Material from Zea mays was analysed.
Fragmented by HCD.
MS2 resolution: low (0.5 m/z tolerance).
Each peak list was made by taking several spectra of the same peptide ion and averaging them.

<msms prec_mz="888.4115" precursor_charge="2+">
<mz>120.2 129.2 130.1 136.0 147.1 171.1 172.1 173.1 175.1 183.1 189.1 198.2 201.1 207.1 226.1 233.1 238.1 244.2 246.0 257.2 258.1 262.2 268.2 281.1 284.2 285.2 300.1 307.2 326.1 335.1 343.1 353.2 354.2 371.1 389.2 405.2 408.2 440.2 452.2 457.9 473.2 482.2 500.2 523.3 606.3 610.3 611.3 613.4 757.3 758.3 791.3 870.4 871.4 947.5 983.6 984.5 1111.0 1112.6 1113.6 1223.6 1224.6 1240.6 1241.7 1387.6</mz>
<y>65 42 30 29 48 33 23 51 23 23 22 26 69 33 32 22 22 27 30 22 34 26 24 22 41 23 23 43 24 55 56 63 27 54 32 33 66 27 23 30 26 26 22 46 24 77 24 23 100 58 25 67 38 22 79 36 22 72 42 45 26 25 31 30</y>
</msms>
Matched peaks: y1 +K = 147.1 | y2 +C(cam) = 307.2 | y3 +T = 408.2 | y4 +D = 523.3 | y5 +S = 610.3 | y6 +F = 757.3 | y7 +L = 870.4 | y8 +L = 983.6 | y9 +E = 1112.6 | y10 +Q = 1240.6 | y11 +F = 1387.6 | b2 +EA = 201.1 | b4 +TS = 389.2 | y1-H2O = 129.2 | b2-H2O = 183.1 | b3-H2O = 284.2 | b4-H2O = 371.1 | a2 = 173.1 | Imm-F = 120.2 | y5 13C = 611.3 | y6 13C = 758.3 | y7 13C = 871.4 | y8 13C = 984.5 | y9 13C = 1113.6
Likeliest peptide: EATSFQELLFSDTC(cam)K
How sure: 0.99
Calculated mass: 1774.8084 Da; Order taken from the database: E1-A2, T3-S4